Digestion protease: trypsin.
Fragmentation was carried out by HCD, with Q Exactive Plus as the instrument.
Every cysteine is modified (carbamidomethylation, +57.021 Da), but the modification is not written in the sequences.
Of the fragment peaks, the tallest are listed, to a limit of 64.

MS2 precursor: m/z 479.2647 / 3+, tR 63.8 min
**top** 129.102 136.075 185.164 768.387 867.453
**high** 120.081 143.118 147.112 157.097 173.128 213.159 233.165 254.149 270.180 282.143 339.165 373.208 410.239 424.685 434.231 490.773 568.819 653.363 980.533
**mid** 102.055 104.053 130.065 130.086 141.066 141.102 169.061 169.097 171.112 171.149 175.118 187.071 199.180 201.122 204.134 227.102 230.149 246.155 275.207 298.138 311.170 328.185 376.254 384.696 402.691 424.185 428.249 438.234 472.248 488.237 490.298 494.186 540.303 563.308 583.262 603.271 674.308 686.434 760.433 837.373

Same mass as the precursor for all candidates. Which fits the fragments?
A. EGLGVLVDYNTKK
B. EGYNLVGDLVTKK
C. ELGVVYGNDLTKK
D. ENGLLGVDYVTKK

Answer: A, EGLGVLVDYNTKK. Ion matches (b and y): 14 for A, 4 for B, 4 for C and 3 for D.

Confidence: firm
Explained peaks:
* 102.055 = a1
* 129.102 = y1-H2O
* 130.086 = y1-NH3
* 136.075 = Imm-Y
* 143.118 = internal GL-CO
* 147.112 = y1
* 157.097 = internal GV
* 169.061 = b2-H2O
* 171.112 = internal GL
* 185.164 = internal VL-CO
* 187.071 = b2
* 213.159 = internal VL
* 230.149 = internal TK
* 270.180 = internal LGV
* 275.207 = y2
* 282.143 = b3-H2O
* 328.185 = internal LVD
* 339.165 = b4-H2O
* 376.254 = y3
* 384.696 = y6^2
* 434.231 = y7^2
* 438.234 = b5-H2O
* 490.298 = y4
* 490.773 = y8^2
* 494.186 = internal DYNT
* 540.303 = y9^2
* 568.819 = y10^2
* 653.363 = y5
* 768.387 = y6
* 867.453 = y7
* 980.533 = y8